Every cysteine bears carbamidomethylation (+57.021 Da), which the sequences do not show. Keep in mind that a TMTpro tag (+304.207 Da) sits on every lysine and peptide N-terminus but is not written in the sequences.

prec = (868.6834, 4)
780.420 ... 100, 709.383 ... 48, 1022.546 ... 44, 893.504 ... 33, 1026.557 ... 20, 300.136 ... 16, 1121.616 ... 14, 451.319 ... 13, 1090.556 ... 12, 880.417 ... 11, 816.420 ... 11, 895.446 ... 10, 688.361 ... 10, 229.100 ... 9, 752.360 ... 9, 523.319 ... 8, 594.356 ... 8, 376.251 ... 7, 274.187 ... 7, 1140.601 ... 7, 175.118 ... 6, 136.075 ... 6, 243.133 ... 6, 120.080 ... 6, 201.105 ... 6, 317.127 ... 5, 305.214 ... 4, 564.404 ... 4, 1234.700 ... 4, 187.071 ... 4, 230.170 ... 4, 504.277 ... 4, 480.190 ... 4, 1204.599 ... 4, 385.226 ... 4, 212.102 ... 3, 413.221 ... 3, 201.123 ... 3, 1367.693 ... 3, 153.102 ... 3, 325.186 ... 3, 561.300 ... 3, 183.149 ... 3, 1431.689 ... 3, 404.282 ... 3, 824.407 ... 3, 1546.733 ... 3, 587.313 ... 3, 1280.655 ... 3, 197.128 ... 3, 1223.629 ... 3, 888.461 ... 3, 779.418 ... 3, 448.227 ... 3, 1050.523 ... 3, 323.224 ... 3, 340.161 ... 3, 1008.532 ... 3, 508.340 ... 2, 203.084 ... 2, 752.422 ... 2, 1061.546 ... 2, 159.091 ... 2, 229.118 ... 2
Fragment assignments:
- y1 +R, 175.118
- y2 +V, 274.187
- y4 +TE, 504.277
- y6 +TM[+15.9949], 752.360
- y7 +Q, 880.417
- y9 +PI, 1090.556
- y10 +N, 1204.599
- b1 +A, 376.251
- b2 +F, 523.319
- b3 +A, 594.356
- b4 +D, 709.383
- b5 +A, 780.420
- b6 +L, 893.504
- b7 +E, 1022.546
- b8 +V, 1121.616
- b9 +I, 1234.700
- y5-CH4SO, 587.313
- y6-CH4SO, 688.361
- y7-CH4SO, 816.420
- y9-CH4SO, 1026.557
- y10-CH4SO, 1140.601
- y13-CH4SO, 1431.689
- a5, 752.422
- internal-AD, 187.071
- internal-PM-CO, 201.105
- internal-LS, 201.123
- internal-MA, 203.084
- internal-NP, 212.102
- internal-PM, 229.100
- internal-EV, 229.118
- internal-LE, 243.133
- internal-PMA, 300.136
- internal-NPI, 325.186
- internal-IPMA, 413.221
- imm. F, 120.080
- tag ion, 305.214
First choice: AFADALEVIPMALSENSGM[+15.9949]NPIQTM[+15.9949]TEVR - 70%; or AFADALEVIPM[+15.9949]ALSENSGMNPIQTM[+15.9949]TEVR - 30%
Observed mass: 3470.704 Da

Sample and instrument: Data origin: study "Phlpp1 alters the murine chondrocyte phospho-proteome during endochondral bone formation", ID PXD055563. Species sampled: Mus musculus. Recorded for this sample: material: chondrocytes; extract: total protein (unenriched); fraction: 06. enzyme=trypsin. What were the spectra measured on? Orbitrap Fusion Lumos.